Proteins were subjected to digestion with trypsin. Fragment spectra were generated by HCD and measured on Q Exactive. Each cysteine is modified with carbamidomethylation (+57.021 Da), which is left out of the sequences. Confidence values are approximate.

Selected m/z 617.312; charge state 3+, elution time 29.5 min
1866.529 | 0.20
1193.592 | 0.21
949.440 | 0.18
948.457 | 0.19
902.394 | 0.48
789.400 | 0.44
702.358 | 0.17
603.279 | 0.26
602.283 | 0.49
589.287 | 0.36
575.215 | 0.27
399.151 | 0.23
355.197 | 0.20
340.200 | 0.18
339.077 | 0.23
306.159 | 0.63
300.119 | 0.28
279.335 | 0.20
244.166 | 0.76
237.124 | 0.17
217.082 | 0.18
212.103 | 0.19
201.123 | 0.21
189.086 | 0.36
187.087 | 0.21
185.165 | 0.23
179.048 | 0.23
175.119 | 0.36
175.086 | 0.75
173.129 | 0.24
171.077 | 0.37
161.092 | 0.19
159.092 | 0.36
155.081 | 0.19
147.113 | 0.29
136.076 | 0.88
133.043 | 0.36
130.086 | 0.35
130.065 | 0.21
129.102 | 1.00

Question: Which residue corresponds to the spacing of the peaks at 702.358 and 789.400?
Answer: The distance between the peaks is 87.042, which fits the residue mass of serine (S), 87.032.

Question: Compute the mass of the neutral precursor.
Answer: From (m/z − 1.00728) × 3 we get 1848.914 Da.

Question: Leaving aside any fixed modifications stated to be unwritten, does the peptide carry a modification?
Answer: No reportable modification.

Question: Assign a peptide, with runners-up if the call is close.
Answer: TSEPNKYQISITDEPK
How sure: very strong

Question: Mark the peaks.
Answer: y1-H2O = 129.10; y1-NH3 = 130.09; Y immonium = 136.08; y1 = 147.11; a2 = 161.09; b2-H2O = 171.08; b2 = 189.09; y2 = 244.17; b3-H2O = 300.12; internal PNK = 340.20; y3-H2O = 355.20; y5 = 589.29; y6 = 702.36; y7 = 789.40; b8 = 948.46; y10 = 1193.59

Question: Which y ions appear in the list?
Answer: y1, y2, y5, y6, y7 and y10.